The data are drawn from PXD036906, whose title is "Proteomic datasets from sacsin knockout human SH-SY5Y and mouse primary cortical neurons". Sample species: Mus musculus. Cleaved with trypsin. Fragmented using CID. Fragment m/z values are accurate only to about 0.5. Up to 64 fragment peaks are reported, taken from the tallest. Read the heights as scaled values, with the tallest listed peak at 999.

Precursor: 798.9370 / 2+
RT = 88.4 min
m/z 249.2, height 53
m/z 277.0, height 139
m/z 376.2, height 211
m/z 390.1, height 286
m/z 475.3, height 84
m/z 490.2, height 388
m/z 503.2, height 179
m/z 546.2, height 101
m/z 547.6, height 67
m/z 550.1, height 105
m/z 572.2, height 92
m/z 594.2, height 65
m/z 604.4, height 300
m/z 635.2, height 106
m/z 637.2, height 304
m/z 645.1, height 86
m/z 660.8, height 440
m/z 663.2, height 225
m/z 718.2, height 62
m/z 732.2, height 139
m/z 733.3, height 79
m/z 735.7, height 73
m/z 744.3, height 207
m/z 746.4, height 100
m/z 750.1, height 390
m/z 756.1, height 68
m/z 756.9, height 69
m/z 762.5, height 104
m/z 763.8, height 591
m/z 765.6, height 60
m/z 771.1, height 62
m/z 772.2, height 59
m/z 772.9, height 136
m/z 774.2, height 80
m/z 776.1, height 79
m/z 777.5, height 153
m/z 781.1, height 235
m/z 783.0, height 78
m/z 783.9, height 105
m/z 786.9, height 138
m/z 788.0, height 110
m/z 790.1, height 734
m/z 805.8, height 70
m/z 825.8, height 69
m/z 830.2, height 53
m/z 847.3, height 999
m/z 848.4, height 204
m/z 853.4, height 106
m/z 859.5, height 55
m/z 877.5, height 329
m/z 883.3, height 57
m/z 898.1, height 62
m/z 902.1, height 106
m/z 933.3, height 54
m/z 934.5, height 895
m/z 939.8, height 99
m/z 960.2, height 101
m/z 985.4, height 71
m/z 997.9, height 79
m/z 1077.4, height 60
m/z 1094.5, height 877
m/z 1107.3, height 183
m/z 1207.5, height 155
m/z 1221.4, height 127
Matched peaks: 847.3 [b7 or y5], 934.5 [y6], 1094.5 [y7], 790.1 [precursor-H2O 2+], 660.8 [y9 2+], 750.1 [b6], 490.2 [y2], 637.2 [y3], 604.4 [y8 2+], 390.1 [b3], 663.2 [b5], 376.2 [y1], 1107.3 [b9], 503.2 [b4], 1207.5 [y8], 277.0 [b2], 732.2 [b6-H2O], 1221.4 [b10], 635.2 [a5], 645.1 [b5-H2O], 475.3 [a4], 547.6 [y7 2+], 1077.4 [y7-NH3]
Leading candidate: FELLC[+57.0215]SPLFNK[+229.1629] 0.99
Modifications: carbamidomethylation on C5 and a TMT 6/10/11-plex tag on K11 | Backbone bonds with an ion: 8 of 10 | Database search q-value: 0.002 | Protein's organism: Mus musculus | Precursor neutral mass: 1595.859 Da